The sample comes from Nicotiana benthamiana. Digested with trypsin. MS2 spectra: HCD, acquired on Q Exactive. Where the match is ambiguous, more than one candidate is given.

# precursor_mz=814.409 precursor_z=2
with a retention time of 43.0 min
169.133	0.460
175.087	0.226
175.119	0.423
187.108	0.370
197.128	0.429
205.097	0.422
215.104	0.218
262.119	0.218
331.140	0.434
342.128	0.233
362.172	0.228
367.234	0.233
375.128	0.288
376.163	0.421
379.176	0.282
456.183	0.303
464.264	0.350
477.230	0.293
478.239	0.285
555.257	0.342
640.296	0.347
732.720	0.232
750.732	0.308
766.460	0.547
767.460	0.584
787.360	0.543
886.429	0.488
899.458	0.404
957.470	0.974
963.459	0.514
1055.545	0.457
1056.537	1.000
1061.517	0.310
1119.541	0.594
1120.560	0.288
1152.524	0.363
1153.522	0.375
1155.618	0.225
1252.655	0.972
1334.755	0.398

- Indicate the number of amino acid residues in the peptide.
  Peptide length = 15 residues.

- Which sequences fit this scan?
  FGGNPVVAVFYSENK, probability 0.99

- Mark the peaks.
  477.230 [y4+], 640.296 [y5+ +Y], 787.360 [y6+ +F], 886.429 [y7+ +V], 957.470 [y8+ +A], 1056.537 [y9+ +V], 1155.618 [y10+ +V], 1252.655 [y11+ +P], 205.097 [b2+ +FG], 262.119 [b3+ +G], 376.163 [b4+ +N], 456.183 [b5-NH3+], 555.257 [b6-NH3+], 367.234 [internal PVVA]

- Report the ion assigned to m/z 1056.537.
  For m/z 1056.537, the assignment is y9+: the last 9 residues (VAVFYSENK), charge 1+.

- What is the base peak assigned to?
  The m/z 1056.537 peak is y9+, meaning the last 9 residues (VAVFYSENK), charge 1+.

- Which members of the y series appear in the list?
  y4, y5, y6, y7, y8, y9, y10 and y11.